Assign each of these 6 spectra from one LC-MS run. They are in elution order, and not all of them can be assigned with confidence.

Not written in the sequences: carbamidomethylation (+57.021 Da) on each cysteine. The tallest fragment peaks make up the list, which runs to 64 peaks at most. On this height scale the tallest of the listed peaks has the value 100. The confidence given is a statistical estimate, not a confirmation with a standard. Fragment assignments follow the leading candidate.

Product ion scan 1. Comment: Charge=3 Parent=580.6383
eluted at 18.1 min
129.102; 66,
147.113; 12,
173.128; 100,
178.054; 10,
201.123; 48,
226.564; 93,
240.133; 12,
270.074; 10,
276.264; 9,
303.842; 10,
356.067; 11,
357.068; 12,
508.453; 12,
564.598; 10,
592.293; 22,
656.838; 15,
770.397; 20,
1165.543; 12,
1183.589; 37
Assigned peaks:
- y(1)-H2O, 129.10
- y(1), 147.11
- a(2), 173.13
- b(2), 201.12
- y(10)++, 592.29
- y(13)++, 770.40
- y(10), 1183.59
Candidate sequences:
* TVVEKPMKDHEDALK - 0.60

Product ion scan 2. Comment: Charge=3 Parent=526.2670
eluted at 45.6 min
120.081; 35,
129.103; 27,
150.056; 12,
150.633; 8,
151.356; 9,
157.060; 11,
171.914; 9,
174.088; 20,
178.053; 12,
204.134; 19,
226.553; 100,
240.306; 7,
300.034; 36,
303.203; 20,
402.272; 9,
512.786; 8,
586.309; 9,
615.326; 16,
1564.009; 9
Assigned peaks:
- imm(F), 120.08
- y(1)-H2O, 129.10
- a(2), 174.09
- y(2), 204.13
- y(3), 303.20
- y(4), 402.27
- y(11)++, 512.79
- y(12)++, 586.31
Candidate sequences:
* NSFGFGGHNASVVVGK - 0.90
Monoisotopic mass: 1575.7794 Da; Explained intensity: 39%; Order not shown by the fragments: N1-G4, G6-V12, G15-K16

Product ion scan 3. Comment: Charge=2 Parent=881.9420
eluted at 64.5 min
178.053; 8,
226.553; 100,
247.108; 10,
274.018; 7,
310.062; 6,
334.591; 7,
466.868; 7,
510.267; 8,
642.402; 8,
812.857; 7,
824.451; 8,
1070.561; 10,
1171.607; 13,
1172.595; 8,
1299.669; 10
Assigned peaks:
- b(2)-H2O, 247.11
- y(4), 510.27
- y(9), 1070.56
- y(10), 1171.61
- y(11), 1299.67
Candidate sequences:
* YTAGAQTGYNIIAYTR - 0.90
Monoisotopic mass: 1761.8686 Da; Explained intensity: 23%; Source protein: Carboxypeptidase regulatory-like domain-containing protein (CBS1_04235, A0ABX5QRC4); Order not shown by the fragments: Y1-A5, G8-I12, A13-R16

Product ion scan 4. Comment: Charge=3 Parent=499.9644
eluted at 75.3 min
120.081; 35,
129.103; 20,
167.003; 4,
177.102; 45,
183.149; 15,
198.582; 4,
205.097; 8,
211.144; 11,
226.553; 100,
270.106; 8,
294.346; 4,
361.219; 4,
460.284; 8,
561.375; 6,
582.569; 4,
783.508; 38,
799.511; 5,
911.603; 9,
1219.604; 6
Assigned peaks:
- imm(F), 120.08
- a(2), 177.10
- internal PI-CO, 183.15
- b(2), 205.10
- internal PI, 211.14
- internal GDP, 270.11
- y(3), 361.22
- y(4), 460.28
- y(10)++, 561.38
- y(7), 783.51
- y(8), 911.60
Candidate sequences:
* GFGDPIKPLLVSVR - 0.90
Monoisotopic mass: 1496.8715 Da; Explained intensity: 56%; Order not shown by the fragments: G1-F2, G3-D4, P5-I6, P8-L10, S12-R14

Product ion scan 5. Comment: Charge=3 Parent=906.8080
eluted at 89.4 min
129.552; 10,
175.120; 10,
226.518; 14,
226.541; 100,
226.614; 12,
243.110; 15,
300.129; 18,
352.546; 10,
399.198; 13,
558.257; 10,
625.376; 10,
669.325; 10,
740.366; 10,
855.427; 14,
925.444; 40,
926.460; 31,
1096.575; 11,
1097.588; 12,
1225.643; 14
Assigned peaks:
- b(2), 243.11
- b(3), 300.13
- b(4), 399.20
- b(6), 625.38
- y(6), 669.33
- y(7), 740.37
- y(9), 925.44
Candidate sequences:
* NQGVIINVSSVVGLEGNIGQANYSASK - 0.90
Monoisotopic mass: 2717.3984 Da; Explained intensity: 32%; Order not shown by the fragments: N1-Q2, N7-I18, G19-Q20, N22-K27

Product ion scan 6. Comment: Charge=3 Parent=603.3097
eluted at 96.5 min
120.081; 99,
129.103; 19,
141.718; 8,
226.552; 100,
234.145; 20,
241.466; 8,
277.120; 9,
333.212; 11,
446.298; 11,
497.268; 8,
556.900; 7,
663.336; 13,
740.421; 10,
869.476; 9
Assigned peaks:
- imm(F), 120.08
- y(1)-H2O, 129.10
- y(2), 234.15
- internal FE, 277.12
- y(3), 333.21
- y(4), 446.30
- b(5), 663.34
- y(7), 869.48
Candidate sequences:
* KYEELFEEFFIVSK - 0.90
Monoisotopic mass: 1806.9080 Da; Explained intensity: 58%; Order not shown by the fragments: K1-L5, F6-E7, E8-F10, S13-K14

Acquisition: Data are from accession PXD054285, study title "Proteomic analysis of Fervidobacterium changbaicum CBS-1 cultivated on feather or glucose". The origin of the sample is Fervidobacterium changbaicum. Comparative shotgun proteomics of the thermophilic bacterium Fervidobacterium changbaicum CBS-1 grown anaerobically on chicken feather or glucose as sole carbon source. Cellular proteome and exoproteome were analysed to find enzymes involved in feather keratin degradation. Sample conditions: strain: CBS-1; genome: CP026721. The sample was digested using trypsin. What were the spectra measured on? Orbitrap Exploris 480.